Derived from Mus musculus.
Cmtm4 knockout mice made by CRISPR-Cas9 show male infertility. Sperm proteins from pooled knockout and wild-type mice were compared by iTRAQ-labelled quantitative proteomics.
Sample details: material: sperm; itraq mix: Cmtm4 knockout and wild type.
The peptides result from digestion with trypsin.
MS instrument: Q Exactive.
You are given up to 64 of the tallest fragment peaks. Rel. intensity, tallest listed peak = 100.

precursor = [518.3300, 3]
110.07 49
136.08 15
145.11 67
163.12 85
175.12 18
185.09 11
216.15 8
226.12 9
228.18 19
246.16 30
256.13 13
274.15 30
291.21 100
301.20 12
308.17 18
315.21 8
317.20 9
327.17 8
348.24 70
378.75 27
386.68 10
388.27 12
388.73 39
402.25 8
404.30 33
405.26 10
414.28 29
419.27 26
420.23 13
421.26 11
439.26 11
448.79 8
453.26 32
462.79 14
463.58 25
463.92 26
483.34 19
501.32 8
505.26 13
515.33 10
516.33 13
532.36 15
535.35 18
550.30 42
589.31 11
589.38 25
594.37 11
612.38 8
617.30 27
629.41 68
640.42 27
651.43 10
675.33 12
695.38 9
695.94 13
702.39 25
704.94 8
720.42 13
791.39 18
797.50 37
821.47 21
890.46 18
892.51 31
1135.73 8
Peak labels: 291.21 [y1 +K[iTRAQ4plex]], 404.30 [y2 +L], 532.36 [y3 +Q], 629.41 [y4 +P], 315.21 [y4 2+], 797.50 [y6 +PA], 535.35 [y7 2+ +K[iTRAQ4plex]], 640.42 [y9 2+ +PI], 274.15 [b1 +[iTRAQ4plex]-E], 378.75 [b4 2+ +PIK[iTRAQ4plex]], 462.79 [b6 2+ +PA], 515.33 [y3-NH3], 612.38 [y4-NH3], 246.16 [a1], 483.34 [internal-PIK[iTRAQ4plex]], 651.43 [internal-PIK[iTRAQ4plex]PA], 145.11 [whole tag]
Peptide matches: {"[iTRAQ4plex]-EPIK[iTRAQ4plex]PAPQLK[iTRAQ4plex]": "99%"}
Modifications: an iTRAQ 4-plex tag on the N-terminus, an iTRAQ 4-plex tag on K4 and an iTRAQ 4-plex tag on K10
Calculated monoisotopic mass: 1551.9714 Da
Mass error: -2.1 ppm
Cleavages seen: 7 of 9
From protein: Predicted gene 15229 (Gm15229, A0ABJ3HNY8)
Species: Mus musculus
Order not shown by the fragments: P2-I3, P5-A6